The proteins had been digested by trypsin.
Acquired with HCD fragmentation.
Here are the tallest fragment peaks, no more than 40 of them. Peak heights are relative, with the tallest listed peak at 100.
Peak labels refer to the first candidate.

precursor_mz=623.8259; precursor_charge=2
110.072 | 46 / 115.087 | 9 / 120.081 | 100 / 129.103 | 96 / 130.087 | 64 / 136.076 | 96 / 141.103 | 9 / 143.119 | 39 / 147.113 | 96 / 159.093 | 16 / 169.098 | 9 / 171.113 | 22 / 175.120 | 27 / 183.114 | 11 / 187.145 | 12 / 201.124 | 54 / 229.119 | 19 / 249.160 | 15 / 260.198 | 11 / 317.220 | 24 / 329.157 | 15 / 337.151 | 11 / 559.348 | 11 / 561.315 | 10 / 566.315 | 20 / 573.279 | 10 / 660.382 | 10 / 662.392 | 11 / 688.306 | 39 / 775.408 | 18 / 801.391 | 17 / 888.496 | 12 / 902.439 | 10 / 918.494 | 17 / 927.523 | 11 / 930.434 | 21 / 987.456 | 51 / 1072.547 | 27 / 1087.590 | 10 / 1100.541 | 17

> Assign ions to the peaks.
y1 (147.113) | y2 (260.198) | y3 (317.220) | y5 (559.348) | y8 (918.494) | y10++ (566.315) | b3 (329.157) | b5 (573.279) | b6 (688.306) | b7 (801.391) | b8 (930.434) | b9 (987.456) | b10 (1100.541) | y1-H2O (129.103) | y1-NH3 (130.087) | a8 (902.439) | a10 (1072.547) | internal-GL-CO (143.119) | internal-GL (171.113) | internal-DL-CO (201.124) | internal-DL (229.119) | immonium F (120.081)

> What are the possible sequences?
DGRPFDLEGLK - secure

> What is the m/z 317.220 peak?
The peak at m/z 317.220 comes from y3, that is, the last 3 residues (GLK), charge 1+.

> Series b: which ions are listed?
b3, b5, b6, b7, b8, b9 and b10.